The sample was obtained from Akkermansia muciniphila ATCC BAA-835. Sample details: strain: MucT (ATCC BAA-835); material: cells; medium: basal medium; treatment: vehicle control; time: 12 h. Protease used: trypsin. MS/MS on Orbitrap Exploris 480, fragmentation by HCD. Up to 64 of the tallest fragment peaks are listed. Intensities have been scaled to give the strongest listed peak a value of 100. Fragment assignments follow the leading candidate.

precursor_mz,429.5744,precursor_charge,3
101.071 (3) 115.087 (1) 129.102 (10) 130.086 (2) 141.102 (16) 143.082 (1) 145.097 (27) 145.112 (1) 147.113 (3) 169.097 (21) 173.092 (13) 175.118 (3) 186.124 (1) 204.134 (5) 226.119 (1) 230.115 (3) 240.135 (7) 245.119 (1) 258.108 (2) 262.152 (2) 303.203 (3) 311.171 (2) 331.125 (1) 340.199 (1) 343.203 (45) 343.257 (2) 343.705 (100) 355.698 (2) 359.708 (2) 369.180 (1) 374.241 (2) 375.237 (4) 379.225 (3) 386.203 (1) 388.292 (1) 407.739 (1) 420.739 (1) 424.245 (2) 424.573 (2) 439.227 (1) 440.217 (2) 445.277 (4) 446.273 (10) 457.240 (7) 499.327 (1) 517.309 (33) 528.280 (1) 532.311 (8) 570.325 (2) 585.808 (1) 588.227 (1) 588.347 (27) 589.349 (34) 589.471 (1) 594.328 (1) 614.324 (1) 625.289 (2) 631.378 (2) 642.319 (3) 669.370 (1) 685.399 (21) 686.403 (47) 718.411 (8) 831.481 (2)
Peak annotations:
147.113	y1 +K
204.134	y2 +G
303.203	y3 +V
374.241	y4 +A
445.277	y5 +A
532.311	y6 +S
594.328	y12 2+
343.203	b3 +VDK
457.240	b4 +N
528.280	b5 +A
642.319	b6 +N
129.102	y1-H2O
130.086	y1-NH3
186.124	y2-H2O
585.808	y12-NH3 2+
439.227	b4-H2O
440.217	b4-NH3
625.289	b6-NH3
614.324	a6
Sequence: VDKNANISAAVGK
Probability: 99%
Mods: none | Chemical formula: C54H95N17O19 | Theoretical neutral mass: 1285.6990 Da | Matched intensity: 20%
Likely co-fragmented peptide: TAPAAALSR/2 at m/z 429.25, with b2 173.092, y1 175.118, y2 262.152, y3 375.237, y4 446.273, y5 517.309, y6 588.347, y7 685.399